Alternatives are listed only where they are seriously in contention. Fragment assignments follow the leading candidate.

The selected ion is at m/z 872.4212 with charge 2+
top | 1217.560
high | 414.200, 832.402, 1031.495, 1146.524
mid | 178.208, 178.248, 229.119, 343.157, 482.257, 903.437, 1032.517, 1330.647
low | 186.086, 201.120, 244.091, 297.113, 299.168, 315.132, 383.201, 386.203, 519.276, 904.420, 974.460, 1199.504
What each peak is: 1217.560 is y12, 1031.495 is y10, 832.402 is y7, 1146.524 is y11, 414.200 is b4, 903.437 is y8, 1330.647 is y13, 229.119 is b2, 386.203 is a4, 315.132 is int ENA
Best candidate: VENAIADGAAPSEAWSR (confident, 99%)
Molecular formula: C74H114N22O27; Bond coverage: 7 of 16; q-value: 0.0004; Neutral mass: 1742.828 Da

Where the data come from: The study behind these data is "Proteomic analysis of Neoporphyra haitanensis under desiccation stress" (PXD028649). The biological source of the sample is Pyropia haitanensis. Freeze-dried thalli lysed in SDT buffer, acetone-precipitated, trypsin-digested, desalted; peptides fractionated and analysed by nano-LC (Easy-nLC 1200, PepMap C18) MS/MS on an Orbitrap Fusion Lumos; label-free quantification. The sample: material: thalli; treatment: hydrated (control). Proteolytic enzyme: trypsin. Instrument: Orbitrap Fusion Lumos, HCD.